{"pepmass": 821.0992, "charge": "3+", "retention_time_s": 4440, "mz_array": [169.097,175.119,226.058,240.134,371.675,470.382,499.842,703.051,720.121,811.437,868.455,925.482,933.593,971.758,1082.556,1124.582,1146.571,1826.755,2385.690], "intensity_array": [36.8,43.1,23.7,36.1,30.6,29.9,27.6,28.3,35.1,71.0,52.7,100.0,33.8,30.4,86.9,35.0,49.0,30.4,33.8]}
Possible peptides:
#1 ASGLFVLPAAPQGGAAQGGPSGAGPAVR (60%)
#2 anything else (40%)
Assignments: y11 at 925.482 | y9 at 811.437 | y10 at 868.455 | y1 at 175.119 | internal PAA at 240.134 | y13 at 1124.582

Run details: The sample originates from Nitrospira moscoviensis. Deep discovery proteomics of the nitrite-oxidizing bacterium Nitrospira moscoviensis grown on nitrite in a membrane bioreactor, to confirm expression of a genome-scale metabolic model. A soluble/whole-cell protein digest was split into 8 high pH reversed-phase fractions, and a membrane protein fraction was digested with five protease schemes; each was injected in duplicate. Recorded for this sample: run type: fraction series; strain: M-1; genome: NZ_CP011801.1; material: cells; medium: NOB mineral salts medium with nitrite; setting: membrane bioreactor, steady state; extract: soluble protein fraction, high pH reversed-phase fractionated; fraction: high pH fraction 7. Proteolytic enzyme: trypsin. Source instrument: Q Exactive.